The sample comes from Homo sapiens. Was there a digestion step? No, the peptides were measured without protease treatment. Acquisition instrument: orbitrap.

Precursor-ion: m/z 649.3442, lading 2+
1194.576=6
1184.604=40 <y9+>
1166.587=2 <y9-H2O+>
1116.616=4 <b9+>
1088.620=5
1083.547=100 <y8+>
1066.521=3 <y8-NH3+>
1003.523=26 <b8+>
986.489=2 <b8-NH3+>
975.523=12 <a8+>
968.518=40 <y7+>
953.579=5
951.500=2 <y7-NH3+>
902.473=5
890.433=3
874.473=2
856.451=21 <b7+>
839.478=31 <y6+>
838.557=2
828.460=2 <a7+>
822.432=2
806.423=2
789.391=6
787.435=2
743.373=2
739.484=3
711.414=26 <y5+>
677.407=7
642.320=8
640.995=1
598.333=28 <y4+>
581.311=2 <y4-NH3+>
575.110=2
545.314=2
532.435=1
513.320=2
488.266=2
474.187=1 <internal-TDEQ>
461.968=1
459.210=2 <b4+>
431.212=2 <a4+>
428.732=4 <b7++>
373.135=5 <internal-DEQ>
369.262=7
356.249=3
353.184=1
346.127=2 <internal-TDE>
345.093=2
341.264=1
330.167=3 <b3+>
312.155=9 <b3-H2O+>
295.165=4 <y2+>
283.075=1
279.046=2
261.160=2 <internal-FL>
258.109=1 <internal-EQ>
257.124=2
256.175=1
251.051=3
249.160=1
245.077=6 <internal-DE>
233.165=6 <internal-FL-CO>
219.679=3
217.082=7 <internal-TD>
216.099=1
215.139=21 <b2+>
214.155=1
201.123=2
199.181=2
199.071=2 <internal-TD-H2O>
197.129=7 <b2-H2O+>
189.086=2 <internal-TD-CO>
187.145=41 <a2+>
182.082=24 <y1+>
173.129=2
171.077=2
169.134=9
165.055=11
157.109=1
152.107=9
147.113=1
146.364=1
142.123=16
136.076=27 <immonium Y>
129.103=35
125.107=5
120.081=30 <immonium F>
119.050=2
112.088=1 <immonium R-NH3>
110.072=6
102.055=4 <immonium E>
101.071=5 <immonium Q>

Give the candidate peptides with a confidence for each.
LTDEQIRFLY
Chance of being right: 0.99
Other candidates: none in contention

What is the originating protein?
RNA-binding protein 12B (RBM12B, Q8IXT5), residues 309 to 318.

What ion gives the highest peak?
The peak at m/z 1083.547 is assigned to y8+, which represents the last 8 residues (DEQIRFLY), charge 1+.

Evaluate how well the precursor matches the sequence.
We calculate m/z 649.3430, so the error is +1.9 ppm.